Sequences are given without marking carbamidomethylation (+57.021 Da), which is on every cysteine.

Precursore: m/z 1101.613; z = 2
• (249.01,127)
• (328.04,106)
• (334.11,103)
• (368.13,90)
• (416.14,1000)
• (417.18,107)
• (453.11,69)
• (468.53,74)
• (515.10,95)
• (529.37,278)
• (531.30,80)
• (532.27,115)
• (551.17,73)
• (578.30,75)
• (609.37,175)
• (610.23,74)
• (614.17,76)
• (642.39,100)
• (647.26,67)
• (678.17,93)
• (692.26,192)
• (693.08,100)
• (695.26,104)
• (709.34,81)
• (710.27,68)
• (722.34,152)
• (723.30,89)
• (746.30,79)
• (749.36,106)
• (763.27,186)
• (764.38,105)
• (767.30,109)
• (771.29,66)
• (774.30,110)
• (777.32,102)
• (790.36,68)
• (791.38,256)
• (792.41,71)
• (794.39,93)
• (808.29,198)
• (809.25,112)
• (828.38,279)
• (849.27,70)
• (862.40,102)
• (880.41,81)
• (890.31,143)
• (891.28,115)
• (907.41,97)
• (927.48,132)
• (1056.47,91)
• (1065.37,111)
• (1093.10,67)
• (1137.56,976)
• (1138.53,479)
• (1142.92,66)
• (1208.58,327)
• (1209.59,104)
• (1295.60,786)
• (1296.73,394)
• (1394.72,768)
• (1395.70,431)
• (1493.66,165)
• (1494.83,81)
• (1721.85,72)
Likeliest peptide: IYGFNNVVSAPIVGEIIPATK
Reliability: confident
Modified residues: none
Molecular formula: C103H164N24O29
Backbone bonds with an ion: 13 of 20
Species: Filifactor alocis
Neutral mass: 2201.211 Da
Labelled peaks:
416.14 → y4
529.37 → y5
642.39 → y6
771.29 → y7
828.38 → y8
927.48 → y9
1137.56 → y11
1208.58 → y12
1295.60 → y13
1394.72 → y14
1493.66 → y15
1721.85 → y17
334.11 → b3
709.34 → b6
808.29 → b7
907.41 → b8
1065.37 → b10
578.30 → b5-NH3
692.26 → b6-NH3
790.36 → b7-H2O
791.38 → b7-NH3
890.31 → b8-NH3
249.01 → a2
453.11 → a4
417.18 → y4 M+1
693.08 → b6-NH3 M+1
792.41 → b7-NH3 M+1
809.25 → b7 M+1
1138.53 → y11 M+1
1209.59 → y12 M+1
1296.73 → y13 M+1
1395.70 → y14 M+1
1494.83 → y15 M+1

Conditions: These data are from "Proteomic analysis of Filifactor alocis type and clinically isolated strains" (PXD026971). The biological source of the sample is Filifactor alocis. Enzyme: trypsin. Fragmentation: HCD; instrument: Orbitrap Fusion. Fragment m/z values are accurate only to about 0.5.